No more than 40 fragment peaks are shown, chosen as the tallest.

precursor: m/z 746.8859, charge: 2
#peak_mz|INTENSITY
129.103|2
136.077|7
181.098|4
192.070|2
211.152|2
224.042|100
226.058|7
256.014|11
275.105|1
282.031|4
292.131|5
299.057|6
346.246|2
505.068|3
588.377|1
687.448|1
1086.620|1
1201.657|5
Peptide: YQDGDQVVEIAKK 90%
Modified residues: none
Monoisotopic mass: 1491.7569 Da
Share of listed intensity explained: 16%
Bond coverage: 5 of 12
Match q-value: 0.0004
Observed mass: 1491.757 Da
Marked peaks: 129.103 = y1-H2O | 136.077 = imm Y | 275.105 = b2-NH3 | 292.131 = b2 | 346.246 = y3 | 588.377 = y5 | 687.448 = y6 | 1086.620 = y10 | 1201.657 = y11

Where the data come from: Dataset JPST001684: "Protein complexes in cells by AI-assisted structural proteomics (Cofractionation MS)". The sample analysed here came from Bacillus subtilis subsp. subtilis str. 168. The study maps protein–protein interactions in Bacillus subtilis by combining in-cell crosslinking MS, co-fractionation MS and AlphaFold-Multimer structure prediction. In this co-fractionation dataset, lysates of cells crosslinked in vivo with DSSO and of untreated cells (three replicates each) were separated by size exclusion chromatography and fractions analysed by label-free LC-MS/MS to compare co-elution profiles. Conditions of this sample: strain: 168. The peptides result from digestion with trypsin. What were the spectra measured on? Q Exactive.